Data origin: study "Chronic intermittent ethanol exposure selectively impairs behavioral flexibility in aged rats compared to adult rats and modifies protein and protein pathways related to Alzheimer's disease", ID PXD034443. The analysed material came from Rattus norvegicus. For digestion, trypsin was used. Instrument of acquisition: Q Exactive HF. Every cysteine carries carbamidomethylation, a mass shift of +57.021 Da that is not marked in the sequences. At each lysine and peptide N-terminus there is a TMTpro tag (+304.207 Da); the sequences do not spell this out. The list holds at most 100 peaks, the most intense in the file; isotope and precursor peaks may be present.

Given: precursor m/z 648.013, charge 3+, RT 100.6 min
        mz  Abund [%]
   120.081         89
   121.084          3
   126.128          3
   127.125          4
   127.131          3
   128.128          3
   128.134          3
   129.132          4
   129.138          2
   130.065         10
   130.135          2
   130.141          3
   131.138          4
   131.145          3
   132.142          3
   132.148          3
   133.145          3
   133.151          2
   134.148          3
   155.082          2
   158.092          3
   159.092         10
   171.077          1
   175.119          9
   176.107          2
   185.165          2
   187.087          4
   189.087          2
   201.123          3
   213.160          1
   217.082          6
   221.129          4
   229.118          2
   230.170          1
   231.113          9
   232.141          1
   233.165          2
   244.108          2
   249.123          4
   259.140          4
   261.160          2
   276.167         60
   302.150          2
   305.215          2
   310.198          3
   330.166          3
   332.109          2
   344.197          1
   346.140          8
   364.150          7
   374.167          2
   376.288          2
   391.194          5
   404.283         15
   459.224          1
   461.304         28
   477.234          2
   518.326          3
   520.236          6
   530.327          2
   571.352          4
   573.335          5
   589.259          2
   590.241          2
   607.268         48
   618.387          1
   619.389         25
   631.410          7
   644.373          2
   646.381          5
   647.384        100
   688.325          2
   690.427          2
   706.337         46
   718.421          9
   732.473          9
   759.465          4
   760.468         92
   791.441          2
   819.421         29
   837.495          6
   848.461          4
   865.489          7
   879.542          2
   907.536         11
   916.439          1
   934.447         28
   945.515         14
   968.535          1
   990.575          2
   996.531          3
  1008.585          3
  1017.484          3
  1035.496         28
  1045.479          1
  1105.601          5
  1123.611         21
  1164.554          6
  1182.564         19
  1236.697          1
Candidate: VGWIFTDLVSEDTR
Confidence in the match: very high, 99%
Formula: C82[13C]7H137N19[15N]2O27; Monoisotopic mass: 1941.0168 Da; Share of listed intensity explained: 78%; Cleavages seen: 12 of 13; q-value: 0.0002
Peak identities:
175.119  y1
276.167  y2
391.194  y3
520.236  y4
607.268  y5
706.337  y6
819.421  y7
934.447  y8
1035.496  y9
1182.564  y10
404.283  b1
461.304  b2
760.468  b4
907.536  b5
1008.585  b6
1123.611  b7
1236.697  b8
158.092  y1-17
259.140  y2-17
374.167  y3-17
589.259  y5-18
590.241  y5-17
688.325  y6-18
916.439  y8-18
1017.484  y9-18
1164.554  y10-18
990.575  b6-18
1105.601  b7-18
376.288  a1
619.389  a3
732.473  a4
879.542  a5
185.165  internal LV-28
189.087  internal TD-28
201.123  internal DL-28
213.160  internal LV
217.082  internal TD
221.129  internal FT-28
229.118  internal DL
231.113  internal FT-18
233.165  internal IF-28
244.108  internal GW
249.123  internal FT
261.160  internal IF
330.166  internal TDL
332.109  internal SED
346.140  internal FTD-18
364.150  internal FTD
477.234  internal IFTD
120.081  imm F
159.092  imm W
305.215  whole tag
126.128  reporter
127.125  reporter
127.131  reporter
128.128  reporter
128.134  reporter
129.132  reporter
129.138  reporter
130.135  reporter
130.141  reporter
131.138  reporter
131.145  reporter
132.142  reporter
132.148  reporter
133.145  reporter
133.151  reporter
134.148  reporter
121.084  imm F 13C